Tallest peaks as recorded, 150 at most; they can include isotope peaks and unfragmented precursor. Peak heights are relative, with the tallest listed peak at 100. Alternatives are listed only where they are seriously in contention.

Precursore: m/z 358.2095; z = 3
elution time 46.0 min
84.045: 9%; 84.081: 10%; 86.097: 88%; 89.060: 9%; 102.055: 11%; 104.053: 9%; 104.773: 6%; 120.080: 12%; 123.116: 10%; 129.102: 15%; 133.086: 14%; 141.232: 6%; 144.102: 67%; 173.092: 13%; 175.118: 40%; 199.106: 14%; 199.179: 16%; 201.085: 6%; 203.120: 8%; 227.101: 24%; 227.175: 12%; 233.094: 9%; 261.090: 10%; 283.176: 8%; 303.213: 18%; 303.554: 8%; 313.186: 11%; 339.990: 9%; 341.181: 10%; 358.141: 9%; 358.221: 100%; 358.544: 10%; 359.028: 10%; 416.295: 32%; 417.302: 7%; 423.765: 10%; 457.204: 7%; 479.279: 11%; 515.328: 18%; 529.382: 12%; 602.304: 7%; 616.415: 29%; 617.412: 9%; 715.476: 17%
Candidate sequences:
1) PEMVSLLKR (prob. 0.99)
PTMs: none
Formula: C47H85N13O13S
Theoretical neutral mass: 1071.6111 Da
Mass error: -4.1 ppm
Backbone bonds with an ion: 7 of 8
From protein: Glutaryl-CoA dehydrogenase, mitochondrial (GCDH, Q2KHZ9)
Residues: 364-372
Precursor neutral mass: 1071.607 Da
Cleavage: one end was not made by the enzyme
Fragment assignments: 84.045 is imm E-H2O, 84.081 is imm K-NH3, 86.097 is imm L/I, 102.055 is imm E, 104.053 is imm M, 175.118 is y_1, 199.106 is a_2, 199.179 is int LL-CO, 227.101 is b_2, 227.175 is int LL, 233.094 is int EM-CO, 261.090 is int EM, 303.213 is y_2, 416.295 is y_3, 417.302 is y_3 M+1, 423.765 is y_7 2+, 457.204 is b_4, 479.279 is y_8-H2O 2+, 529.382 is y_4, 616.415 is y_5, 617.412 is y_5 M+1, 715.476 is y_6

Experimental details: Species of origin: Bos taurus. Sample conditions: strain: German Holstein; material: kidney cortex and medulla; medium: total mixed ration, 15% crude protein. Enzyme: trypsin. These spectra were measured on Q Exactive HF.